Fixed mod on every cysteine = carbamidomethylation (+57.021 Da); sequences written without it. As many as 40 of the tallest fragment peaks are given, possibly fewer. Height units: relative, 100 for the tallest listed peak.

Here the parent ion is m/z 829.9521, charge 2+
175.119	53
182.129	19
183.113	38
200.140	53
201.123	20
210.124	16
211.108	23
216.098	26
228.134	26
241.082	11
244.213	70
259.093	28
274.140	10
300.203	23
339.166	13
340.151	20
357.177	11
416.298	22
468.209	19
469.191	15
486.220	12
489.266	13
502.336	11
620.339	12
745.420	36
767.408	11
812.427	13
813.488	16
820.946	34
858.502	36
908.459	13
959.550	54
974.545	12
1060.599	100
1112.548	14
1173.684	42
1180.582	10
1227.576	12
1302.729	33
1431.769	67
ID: QVEELTTLNETIIR
Certainty: 0.99
Competing matches: nothing close
Modifications: none
Theoretical neutral mass: 1657.8887 Da
Mass error: +0.6 ppm
Intensity explained: 67%
Cleavages seen: 9 of 13
From protein: Uncharacterized protein (EHI_030150, C4M449)
Residues: 73-86
Protein's organism: Entamoeba histolytica
Order not shown by the fragments: Q1-V2, N9-E10, T11-I13
Assignments:
y1+	175.12
a2+	200.14
b2-H2O+	210.12
b2-NH3+	211.11
b2+	228.13
EE-H2O internal	241.08
EE internal	259.09
b3-H2O+	339.17
b3-NH3+	340.15
b3+	357.18
b4-H2O+	468.21
b4-NH3+	469.19
b4+	486.22
y4+	502.34
y6+	745.42
precursor-H2O++	820.95
y7+	858.50
y8+	959.55
y9+	1060.60
y10+	1173.68
y11+	1302.73
y12+	1431.77

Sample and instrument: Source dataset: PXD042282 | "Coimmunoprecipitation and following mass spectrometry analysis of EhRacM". Species of origin: Entamoeba histolytica HM-1:IMSS. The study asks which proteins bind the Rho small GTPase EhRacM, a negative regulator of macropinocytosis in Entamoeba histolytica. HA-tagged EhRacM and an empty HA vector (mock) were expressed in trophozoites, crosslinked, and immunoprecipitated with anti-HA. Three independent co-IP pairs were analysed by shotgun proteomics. Conditions of this sample: strain: HM-1:IMSS; material: trophozoites; genotype: HA-EhRacM overexpression; treatment: DSP crosslinking; medium: BIS medium; extract: anti-HA co-immunoprecipitation eluate. Proteins were subjected to digestion with trypsin. The mass spectrometer was Orbitrap Fusion Lumos.